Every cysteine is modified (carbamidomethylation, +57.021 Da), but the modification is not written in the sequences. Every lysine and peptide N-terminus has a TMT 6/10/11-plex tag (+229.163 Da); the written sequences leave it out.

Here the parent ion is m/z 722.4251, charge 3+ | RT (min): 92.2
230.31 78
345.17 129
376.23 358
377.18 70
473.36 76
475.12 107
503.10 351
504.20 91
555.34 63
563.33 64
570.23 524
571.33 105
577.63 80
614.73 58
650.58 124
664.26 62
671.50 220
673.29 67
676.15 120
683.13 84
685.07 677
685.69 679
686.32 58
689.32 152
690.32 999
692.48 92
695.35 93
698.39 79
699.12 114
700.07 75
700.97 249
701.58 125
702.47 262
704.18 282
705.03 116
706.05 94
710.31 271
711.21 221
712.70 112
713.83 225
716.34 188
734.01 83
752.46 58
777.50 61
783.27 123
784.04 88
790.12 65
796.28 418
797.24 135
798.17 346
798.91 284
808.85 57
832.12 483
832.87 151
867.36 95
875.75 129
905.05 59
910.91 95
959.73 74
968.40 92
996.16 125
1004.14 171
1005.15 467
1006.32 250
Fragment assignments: 376.23 = y1, 473.36 = y2, 570.23 = y3, 699.12 = y4, 796.28 = y5, 783.27 = y10^2, 832.12 = y11^2, 875.75 = y12^2, 910.91 = y13^2, 345.17 = b1, 503.10 = b3, 685.69 = b9^2, 734.01 = b10^2, 798.17 = b11^2, 475.12 = a3, 716.34 = p-H2O^3, 377.18 = y1 13C, 504.20 = b3 13C, 571.33 = y3 13C, 797.24 = y5 13C
Candidates:
* DASPPPAFKPEPPK: secure
PTMs: only the fixed ones
Monoisotopic mass: 2164.2501 Da
Precursor error: +1.6 ppm
Explained intensity: 39%
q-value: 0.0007
Protein match: Tight junction protein 2 (Tjp2, Q9Z0U1)
Measured neutral mass: 2164.253 Da

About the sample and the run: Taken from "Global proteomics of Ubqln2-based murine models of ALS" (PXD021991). Organisms in this study: Homo sapiens and Mus musculus. Urea lysis, reduction/alkylation, methanol-chloroform precipitation, LysC/trypsin digestion, TMT10-plex labelling, basic-pH reversed-phase fractionation (12 fractions), nanoLC C18 with SPS-MS3 on an Orbitrap Fusion. Experimental condition: material: hippocampus; tmt channels: Ubqln2 knockout and wild type littermates mixed; method: TMT10-plex SPS-MS3, Orbitrap Fusion; fraction: 7. The enzyme used for digestion was trypsin. Fragmentation used: CID. Fragment masses are of low resolution, good to about 0.5 m/z.